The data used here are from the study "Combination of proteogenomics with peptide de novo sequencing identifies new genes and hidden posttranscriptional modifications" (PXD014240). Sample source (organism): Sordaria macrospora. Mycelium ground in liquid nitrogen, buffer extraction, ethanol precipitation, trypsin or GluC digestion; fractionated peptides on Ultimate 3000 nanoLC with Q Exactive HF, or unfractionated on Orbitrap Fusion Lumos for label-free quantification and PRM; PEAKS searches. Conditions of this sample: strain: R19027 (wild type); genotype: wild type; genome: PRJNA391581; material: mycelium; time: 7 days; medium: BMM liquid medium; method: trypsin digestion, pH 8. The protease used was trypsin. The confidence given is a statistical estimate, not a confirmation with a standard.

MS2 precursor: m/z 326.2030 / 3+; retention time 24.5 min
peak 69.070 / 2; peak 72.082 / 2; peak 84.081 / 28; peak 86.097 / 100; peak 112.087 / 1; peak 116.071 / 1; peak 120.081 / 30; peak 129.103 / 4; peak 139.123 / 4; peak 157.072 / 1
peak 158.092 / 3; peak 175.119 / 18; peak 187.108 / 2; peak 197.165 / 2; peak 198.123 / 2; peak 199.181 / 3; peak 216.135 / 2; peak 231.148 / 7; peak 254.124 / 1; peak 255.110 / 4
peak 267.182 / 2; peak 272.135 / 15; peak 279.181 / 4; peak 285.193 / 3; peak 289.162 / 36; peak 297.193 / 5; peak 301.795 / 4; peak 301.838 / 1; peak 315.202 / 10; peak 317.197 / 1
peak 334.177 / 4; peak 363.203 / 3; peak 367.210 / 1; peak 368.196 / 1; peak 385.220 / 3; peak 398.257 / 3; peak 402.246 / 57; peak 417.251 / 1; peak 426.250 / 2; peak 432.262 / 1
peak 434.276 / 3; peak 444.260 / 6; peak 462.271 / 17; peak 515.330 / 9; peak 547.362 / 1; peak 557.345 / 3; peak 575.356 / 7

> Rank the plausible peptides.
KSVFLINR
Reliability: 0.99

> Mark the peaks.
{"175.119": "y1", "289.162": "y2", "402.246": "y3", "515.330": "y4", "216.135": "b2", "315.202": "b3", "462.271": "b4", "575.356": "b5", "158.092": "y1-NH3", "272.135": "y2-NH3", "385.220": "y3-NH3", "198.123": "b2-H2O", "297.193": "b3-H2O", "444.260": "b4-H2O", "557.345": "b5-H2O", "434.276": "a4", "547.362": "a5", "187.108": "SV internal", "334.177": "SVF internal", "72.082": "immonium V", "84.081": "immonium K-NH3", "86.097": "immonium L/I", "112.087": "immonium R-NH3", "120.081": "immonium F"}

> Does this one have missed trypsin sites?
No cut occurred after K1, so the count is 1.

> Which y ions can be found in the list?
y1, y2, y3 and y4.